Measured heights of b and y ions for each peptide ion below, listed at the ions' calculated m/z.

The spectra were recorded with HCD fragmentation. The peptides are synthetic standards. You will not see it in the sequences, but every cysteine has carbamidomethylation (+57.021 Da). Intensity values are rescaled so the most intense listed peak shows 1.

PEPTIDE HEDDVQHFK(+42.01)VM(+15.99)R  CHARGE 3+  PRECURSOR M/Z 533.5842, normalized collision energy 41
<pre>
175.12|0.63 y1
267.11|0.67 b2
322.15|0.05 y2
382.14|0.23 b3
421.22|0.10 y3
431.18|0.24 b7++
438.23|0.14 y6++
497.16|1.00 b4
504.71|0.08 b8++
589.76|0.17 b9++
591.33|0.15 y4
596.23|0.67 b5
724.29|0.70 b6
738.40|0.18 y5
861.35|0.10 b7
875.46|0.06 y6
1008.42|0.04 b8
</pre>

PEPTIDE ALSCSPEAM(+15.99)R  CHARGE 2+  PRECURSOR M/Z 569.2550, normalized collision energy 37
<pre>
175.12|0.20 y1
185.13|0.71 b2
272.16|0.18 b3
310.15|0.33 y5++
322.15|0.05 y2
353.66|0.03 y6++
393.19|0.20 y3
433.68|0.03 y7++
522.23|0.11 y4
619.29|1.00 y5
706.32|0.67 y6
866.35|0.21 y7
953.38|0.43 y8
</pre>

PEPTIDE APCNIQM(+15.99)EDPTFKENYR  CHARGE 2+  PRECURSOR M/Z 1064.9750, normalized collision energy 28
<pre>
443.17|0.07 b4
452.23|0.07 y3
556.25|0.21 b5
581.27|0.14 y4
684.31|0.07 b6
709.36|0.07 y5
900.91|0.07 y14++
960.39|0.14 b8
980.93|0.14 y15++
1029.46|0.29 y16++
1054.53|1.00 y8
1075.42|0.57 b9
1169.56|0.14 y9
1445.64|0.07 y11
</pre>

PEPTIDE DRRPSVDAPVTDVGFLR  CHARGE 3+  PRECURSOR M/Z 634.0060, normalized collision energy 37
<pre>
175.12|0.15 y1
214.62|0.03 b3++
288.20|0.03 y2
306.66|0.03 b5++
356.20|0.19 b6++
413.71|1.00 b7++
428.24|0.02 b3
449.23|0.08 b8++
492.29|0.08 y4
497.76|0.08 b9++
502.28|0.04 y9++
547.29|0.04 b10++
591.36|0.40 y5
597.81|0.06 b11++
655.33|0.27 b12++
706.39|0.09 y6
711.39|0.03 b6
733.37|0.09 b14++
806.91|0.03 b15++
807.44|0.28 y7
814.94|0.01 y15++
826.42|0.03 b7
863.45|0.02 b16++
897.45|0.01 b8
906.50|0.10 y8
1003.56|0.18 y9
1074.59|0.22 y10
1189.62|0.02 y11
</pre>

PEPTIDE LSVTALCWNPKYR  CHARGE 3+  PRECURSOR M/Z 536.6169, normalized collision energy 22
<pre>
201.12|0.28 b2
300.19|0.02 b3
401.24|0.04 b4
432.23|0.02 y6++
472.28|0.02 b5
512.25|0.11 y7++
563.33|0.03 y4
568.79|0.28 y8++
604.31|0.35 y9++
654.83|1.00 y10++
704.36|0.85 y11++
747.88|0.58 y12++
863.45|0.02 y6
</pre>

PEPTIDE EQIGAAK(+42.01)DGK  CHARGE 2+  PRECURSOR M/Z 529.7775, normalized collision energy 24
<pre>
147.11|0.07 y1
204.13|0.06 y2
258.11|0.31 b2
319.16|0.09 y3
344.68|0.02 y7++
371.19|0.07 b3
401.23|0.26 y8++
465.26|0.01 y9++
489.27|0.14 y4
560.30|0.43 y5
631.34|0.15 y6
688.36|1.00 y7
801.45|0.50 y8
</pre>

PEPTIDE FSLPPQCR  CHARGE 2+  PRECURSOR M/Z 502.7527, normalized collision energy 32
<pre>
175.12|0.04 y1
235.11|0.13 b2
280.63|0.11 y4++
329.16|0.84 y5++
335.15|0.01 y2
385.70|0.02 y6++
463.21|0.02 y3
560.26|0.40 y4
657.31|1.00 y5
770.40|0.09 y6
857.43|0.08 y7
</pre>

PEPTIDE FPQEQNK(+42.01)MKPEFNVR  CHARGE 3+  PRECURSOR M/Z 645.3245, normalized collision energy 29
<pre>
175.12|0.07 y1
245.13|0.11 b2
381.20|0.18 y6++
445.25|0.07 y7++
457.72|0.05 b7++
502.23|0.02 b4
510.77|0.02 y8++
535.30|0.07 y4
595.82|0.04 y9++
652.84|0.11 y10++
716.87|0.16 y11++
761.39|1.00 y6
781.39|0.46 y12++
845.42|0.45 y13++
889.49|0.14 y7
893.95|0.21 y14++
1020.53|0.09 y8
1045.48|0.04 b8
</pre>